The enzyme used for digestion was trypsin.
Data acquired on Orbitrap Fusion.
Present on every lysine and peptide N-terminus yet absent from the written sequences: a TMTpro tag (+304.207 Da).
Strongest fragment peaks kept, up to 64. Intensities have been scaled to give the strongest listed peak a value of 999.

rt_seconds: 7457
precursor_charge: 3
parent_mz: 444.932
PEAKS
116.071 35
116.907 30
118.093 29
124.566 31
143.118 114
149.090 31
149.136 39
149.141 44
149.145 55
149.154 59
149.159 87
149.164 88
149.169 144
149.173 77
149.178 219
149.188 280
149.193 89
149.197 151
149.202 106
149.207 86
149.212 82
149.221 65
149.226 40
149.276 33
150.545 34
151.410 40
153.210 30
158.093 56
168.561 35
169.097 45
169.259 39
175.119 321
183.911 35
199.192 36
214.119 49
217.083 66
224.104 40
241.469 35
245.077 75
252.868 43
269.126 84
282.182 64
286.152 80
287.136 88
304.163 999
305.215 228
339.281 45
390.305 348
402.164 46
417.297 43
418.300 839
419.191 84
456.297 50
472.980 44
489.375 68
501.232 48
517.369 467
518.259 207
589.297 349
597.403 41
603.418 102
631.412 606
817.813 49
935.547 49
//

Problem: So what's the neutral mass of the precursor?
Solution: Subtract 1.00728 from the m/z and multiply the result by 3: 1331.774 Da.

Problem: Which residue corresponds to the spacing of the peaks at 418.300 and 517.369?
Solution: A difference of 99.069 is observed; it matches valine (V), residue mass 99.068.

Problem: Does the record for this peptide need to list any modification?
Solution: No.

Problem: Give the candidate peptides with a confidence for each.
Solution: LVNIAVDER, almost certain, 99%

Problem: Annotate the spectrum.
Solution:
ion	m/z
y2	304.163
b1	418.300
b3	631.412
b2	517.369
y5	589.297
a1	390.305
y1	175.119
whole tag	305.215
y4	518.259
a3	603.418
y2-NH3	287.136
y3	419.191
y2-H2O	286.152
internal DE	245.077
a2	489.375
internal DE-CO	217.083
y1-NH3	158.093
internal VN	214.119
y4-NH3	501.232
y3-NH3	402.164

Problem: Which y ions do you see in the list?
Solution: y1, y2, y3, y4 and y5.

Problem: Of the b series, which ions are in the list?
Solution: b1, b2 and b3.